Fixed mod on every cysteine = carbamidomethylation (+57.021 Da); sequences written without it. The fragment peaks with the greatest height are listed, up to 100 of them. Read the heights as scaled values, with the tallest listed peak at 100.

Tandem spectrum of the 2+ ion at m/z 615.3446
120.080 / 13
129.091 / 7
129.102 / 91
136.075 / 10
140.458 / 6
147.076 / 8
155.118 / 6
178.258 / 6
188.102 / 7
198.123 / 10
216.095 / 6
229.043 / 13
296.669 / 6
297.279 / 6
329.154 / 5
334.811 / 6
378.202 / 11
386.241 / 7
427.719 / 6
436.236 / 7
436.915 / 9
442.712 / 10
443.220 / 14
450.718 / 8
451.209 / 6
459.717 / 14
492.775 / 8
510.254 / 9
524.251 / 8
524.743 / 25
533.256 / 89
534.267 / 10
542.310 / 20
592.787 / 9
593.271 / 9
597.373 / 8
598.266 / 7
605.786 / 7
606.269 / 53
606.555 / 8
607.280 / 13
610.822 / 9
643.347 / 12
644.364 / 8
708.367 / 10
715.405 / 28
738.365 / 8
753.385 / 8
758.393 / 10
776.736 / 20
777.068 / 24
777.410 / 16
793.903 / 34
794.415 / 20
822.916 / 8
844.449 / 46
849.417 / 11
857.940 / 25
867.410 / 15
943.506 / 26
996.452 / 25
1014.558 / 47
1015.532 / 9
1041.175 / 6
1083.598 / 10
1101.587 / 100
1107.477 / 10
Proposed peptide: KSAVEAERLVAG
Confidence: firm, 99%
Runners-up: none
PTMs: none; Calculated monoisotopic mass: 1228.6776 Da; Error: -2.4 ppm; Matched intensity: 30%; Bond coverage: 9 of 11; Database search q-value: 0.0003; Protein match: Dolichyl-diphosphooligosaccharide--protein glycosyltransferase subunit 1 (RPN1, P04843); Residues: 564-575; Observed mass: 1228.675 Da; Order taken from the database: E7-R8, A11-G12
Assigned peaks: 147.076: y2 | 198.123: b2-H2O | 386.241: b4 | 427.719: b8-NH3^2 | 436.236: b8^2 | 492.775: b9^2 | 542.310: b10^2 | 644.364: y6 | 715.405: y7 | 844.449: y8 | 943.506: y9 | 1014.558: y10 | 1083.598: b10 | 1101.587: y11

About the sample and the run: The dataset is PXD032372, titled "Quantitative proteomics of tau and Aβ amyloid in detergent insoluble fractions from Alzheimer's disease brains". The material is from Homo sapiens. Recorded for this sample: material: frontal cortex; clinical group: Alzheimer's disease. Digestion was done with Lys-N. Mass spectrometer Orbitrap Eclipse, fragmentation HCD.